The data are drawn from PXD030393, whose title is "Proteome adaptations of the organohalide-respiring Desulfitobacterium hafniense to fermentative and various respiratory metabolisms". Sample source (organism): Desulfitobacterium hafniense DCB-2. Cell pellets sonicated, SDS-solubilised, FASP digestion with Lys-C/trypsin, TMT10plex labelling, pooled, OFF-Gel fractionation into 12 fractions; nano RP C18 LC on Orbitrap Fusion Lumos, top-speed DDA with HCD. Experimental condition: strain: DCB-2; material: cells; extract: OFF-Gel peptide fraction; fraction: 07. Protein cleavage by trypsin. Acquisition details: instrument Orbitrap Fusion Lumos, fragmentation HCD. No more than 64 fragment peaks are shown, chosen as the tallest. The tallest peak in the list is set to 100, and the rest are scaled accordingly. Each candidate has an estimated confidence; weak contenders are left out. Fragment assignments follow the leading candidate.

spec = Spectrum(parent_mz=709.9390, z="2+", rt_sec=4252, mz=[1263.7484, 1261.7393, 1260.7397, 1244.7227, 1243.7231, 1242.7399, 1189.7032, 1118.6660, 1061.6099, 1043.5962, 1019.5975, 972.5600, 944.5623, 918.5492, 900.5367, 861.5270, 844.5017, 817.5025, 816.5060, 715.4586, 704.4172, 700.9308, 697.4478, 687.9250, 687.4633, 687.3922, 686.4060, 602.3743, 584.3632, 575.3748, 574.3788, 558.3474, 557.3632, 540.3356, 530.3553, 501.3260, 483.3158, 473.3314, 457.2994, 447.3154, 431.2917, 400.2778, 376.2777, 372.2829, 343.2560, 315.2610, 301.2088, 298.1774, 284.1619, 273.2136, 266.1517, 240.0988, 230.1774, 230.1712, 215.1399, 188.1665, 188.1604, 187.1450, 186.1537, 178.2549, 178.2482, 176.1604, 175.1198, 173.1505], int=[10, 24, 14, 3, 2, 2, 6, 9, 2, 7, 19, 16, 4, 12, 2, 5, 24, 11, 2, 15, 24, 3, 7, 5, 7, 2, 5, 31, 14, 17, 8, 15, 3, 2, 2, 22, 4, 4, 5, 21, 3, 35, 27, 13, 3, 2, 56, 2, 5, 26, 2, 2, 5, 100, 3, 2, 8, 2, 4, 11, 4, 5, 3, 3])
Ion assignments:
| m/z | ion |
|---|---|
| 376.2777 | y1 |
| 447.3154 | y2 |
| 575.3748 | y3 |
| 704.4172 | y4 |
| 817.5025 | y5 |
| 918.5492 | y6 |
| 1019.5975 | y7 |
| 1118.6660 | y8 |
| 301.2088 | b1 |
| 400.2778 | b2 |
| 501.3260 | b3 |
| 602.3743 | b4 |
| 715.4586 | b5 |
| 844.5017 | b6 |
| 972.5600 | b7 |
| 1043.5962 | b8 |
| 557.3632 | y3-18 |
| 558.3474 | y3-17 |
| 686.4060 | y4-18 |
| 687.3922 | y4-17 |
| 900.5367 | y6-18 |
| 483.3158 | b3-18 |
| 584.3632 | b4-18 |
| 697.4478 | b5-18 |
| 273.2136 | a1 |
| 372.2829 | a2 |
| 473.3314 | a3 |
| 574.3788 | a4 |
| 687.4633 | a5 |
| 816.5060 | a6 |
| 944.5623 | a7 |
| 700.9308 | precursor-18(2+) |
| 187.1450 | int(TI-28) |
| 215.1399 | int(TI) |
| 230.1712 | cleaved tag |
Rank 1: [+229.1629]-AVTTIEQAK[+229.1629]
Confidence in the match: 99%
Alternatives: none
Mass error: +6.2 ppm; Backbone bonds with an ion: 8 of 8; Taxon: Desulfitobacterium hafniense; Peptide ends: one end was not made by the enzyme; Order taken from the database: none